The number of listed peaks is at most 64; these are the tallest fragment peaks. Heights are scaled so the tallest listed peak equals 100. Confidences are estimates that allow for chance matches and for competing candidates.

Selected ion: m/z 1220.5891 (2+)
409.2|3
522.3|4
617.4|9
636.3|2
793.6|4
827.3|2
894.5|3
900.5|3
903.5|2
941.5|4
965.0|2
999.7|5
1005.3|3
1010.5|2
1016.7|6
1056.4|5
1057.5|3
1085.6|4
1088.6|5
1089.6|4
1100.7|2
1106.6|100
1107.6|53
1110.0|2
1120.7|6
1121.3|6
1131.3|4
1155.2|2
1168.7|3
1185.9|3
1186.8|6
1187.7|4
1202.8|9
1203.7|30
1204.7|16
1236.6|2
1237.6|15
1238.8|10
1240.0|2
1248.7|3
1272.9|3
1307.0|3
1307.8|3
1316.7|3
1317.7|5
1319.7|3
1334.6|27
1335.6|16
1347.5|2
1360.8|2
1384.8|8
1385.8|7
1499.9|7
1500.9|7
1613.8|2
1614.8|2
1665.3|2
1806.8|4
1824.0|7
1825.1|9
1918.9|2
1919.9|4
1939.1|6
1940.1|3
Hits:
1) [Carbamidomethyl]-ITTEDPLNDFMPDTGTIIAYR (60%)
2) ITTE[Carbamidomethyl]DPLNDFMPDTGTIIAYR (5%)
Precursor neutral mass: 2439.164 Da
Interpreted peaks, taking the likeliest candidate:
  409.2 y3+
  522.3 y4+
  617.4 b5+
  793.6 y7+
  894.5 y8+
  941.5 b8+
  1056.4 b9+
  1057.5 b9+ isotope
  1088.6 y10-H2O+
  1106.6 y10+
  1107.6 y10+ isotope
  1203.7 b10+
  1204.7 b10+ isotope
  1237.6 y11+
  1238.8 y11+ isotope
  1316.7 b11-H2O+
  1317.7 b11-NH3+
  1334.6 b11+
  1335.6 b11+ isotope
  1384.8 y12+
  1385.8 y12+ isotope
  1499.9 y13+
  1500.9 y13+ isotope
  1613.8 y14+
  1614.8 y14+ isotope
  1824.0 y16+
  1825.1 y16+ isotope
  1918.9 b17+
  1939.1 y17+
  1940.1 y17+ isotope

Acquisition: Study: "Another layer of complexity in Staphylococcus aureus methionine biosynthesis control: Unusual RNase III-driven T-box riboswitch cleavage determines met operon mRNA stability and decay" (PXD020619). Sampled organism(s): Staphylococcus aureus subsp. aureus str. Newman. Sample conditions: strain: Newman; material: cells; medium: chemically defined medium without methionine; treatment: methionine addition after methionine deprivation; dose: 10 mM methionine; time: 240 min after methionine addition; method: Orbitrap Elite, label-free. Digestion: trypsin. MS/MS fragmentation: CID. Expect fragment mass errors of up to 0.5 m/z.